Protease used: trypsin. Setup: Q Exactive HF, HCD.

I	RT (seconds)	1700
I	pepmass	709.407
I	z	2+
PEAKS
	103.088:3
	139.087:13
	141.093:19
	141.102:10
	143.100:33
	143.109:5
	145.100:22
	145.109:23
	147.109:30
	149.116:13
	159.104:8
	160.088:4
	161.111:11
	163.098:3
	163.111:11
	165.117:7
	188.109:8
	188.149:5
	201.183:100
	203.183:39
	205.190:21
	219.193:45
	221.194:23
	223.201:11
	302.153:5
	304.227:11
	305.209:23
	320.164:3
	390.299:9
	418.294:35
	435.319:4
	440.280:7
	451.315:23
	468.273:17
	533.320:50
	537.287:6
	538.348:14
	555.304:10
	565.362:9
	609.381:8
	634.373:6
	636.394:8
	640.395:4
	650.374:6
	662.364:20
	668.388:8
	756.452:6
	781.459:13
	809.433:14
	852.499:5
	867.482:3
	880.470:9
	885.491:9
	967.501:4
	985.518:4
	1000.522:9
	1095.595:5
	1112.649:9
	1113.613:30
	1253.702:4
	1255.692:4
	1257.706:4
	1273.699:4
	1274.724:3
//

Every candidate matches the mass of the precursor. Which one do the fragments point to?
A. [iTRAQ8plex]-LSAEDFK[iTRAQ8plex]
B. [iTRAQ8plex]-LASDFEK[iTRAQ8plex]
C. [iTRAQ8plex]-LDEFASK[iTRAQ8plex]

C: [iTRAQ8plex]-LDEFASK[iTRAQ8plex].

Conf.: 0.99
Marked peaks:
* 305.209 = cleaved tag
* 390.299 = a1
* 418.294 = b1
* 451.315 = y1
* 533.320 = b2
* 538.348 = y2
* 609.381 = y3
* 634.373 = a3
* 662.364 = b3
* 756.452 = y4
* 809.433 = b4
* 867.482 = y5-H2O
* 880.470 = b5
* 885.491 = y5
* 967.501 = b6
* 1000.522 = y6